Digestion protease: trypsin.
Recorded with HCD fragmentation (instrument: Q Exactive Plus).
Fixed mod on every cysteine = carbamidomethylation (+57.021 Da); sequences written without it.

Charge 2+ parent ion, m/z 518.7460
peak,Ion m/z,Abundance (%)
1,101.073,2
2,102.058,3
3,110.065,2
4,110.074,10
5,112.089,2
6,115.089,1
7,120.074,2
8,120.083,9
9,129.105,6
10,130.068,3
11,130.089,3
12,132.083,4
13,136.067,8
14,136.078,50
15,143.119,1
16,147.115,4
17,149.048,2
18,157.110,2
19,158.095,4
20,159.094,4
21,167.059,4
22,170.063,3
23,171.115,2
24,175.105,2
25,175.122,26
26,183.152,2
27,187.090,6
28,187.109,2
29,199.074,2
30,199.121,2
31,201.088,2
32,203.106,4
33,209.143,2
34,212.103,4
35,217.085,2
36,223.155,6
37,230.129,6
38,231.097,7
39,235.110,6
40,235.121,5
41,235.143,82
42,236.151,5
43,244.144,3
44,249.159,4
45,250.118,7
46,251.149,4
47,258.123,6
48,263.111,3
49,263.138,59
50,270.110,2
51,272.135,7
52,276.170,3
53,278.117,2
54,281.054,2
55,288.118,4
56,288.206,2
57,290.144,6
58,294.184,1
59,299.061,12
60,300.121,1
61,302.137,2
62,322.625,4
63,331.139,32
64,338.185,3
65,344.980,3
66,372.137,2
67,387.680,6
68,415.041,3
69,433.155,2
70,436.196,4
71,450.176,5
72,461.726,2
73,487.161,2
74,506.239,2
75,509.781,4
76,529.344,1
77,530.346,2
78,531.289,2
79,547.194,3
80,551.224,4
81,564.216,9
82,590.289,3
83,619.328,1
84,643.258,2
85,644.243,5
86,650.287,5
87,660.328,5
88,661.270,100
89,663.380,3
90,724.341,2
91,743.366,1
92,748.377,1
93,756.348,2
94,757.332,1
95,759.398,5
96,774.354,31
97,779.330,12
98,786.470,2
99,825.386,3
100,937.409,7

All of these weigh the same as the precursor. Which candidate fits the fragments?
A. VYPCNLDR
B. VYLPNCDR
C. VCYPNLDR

Answer: B

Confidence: confident, 99%
Peak assignments: 290.144 is y2 | 450.176 is y3 | 564.216 is y4 | 661.270 is y5 | 331.139 is y5^2 | 774.354 is y6 | 387.680 is y6^2 | 937.409 is y7 | 263.138 is b2 | 272.135 is y2-H2O | 547.194 is y4-NH3 | 643.258 is y5-H2O | 644.243 is y5-NH3 | 322.625 is y5-NH3^2 | 756.348 is y6-H2O | 757.332 is y6-NH3 | 235.143 is a2 | 212.103 is internal PN | 487.161 is internal PNCD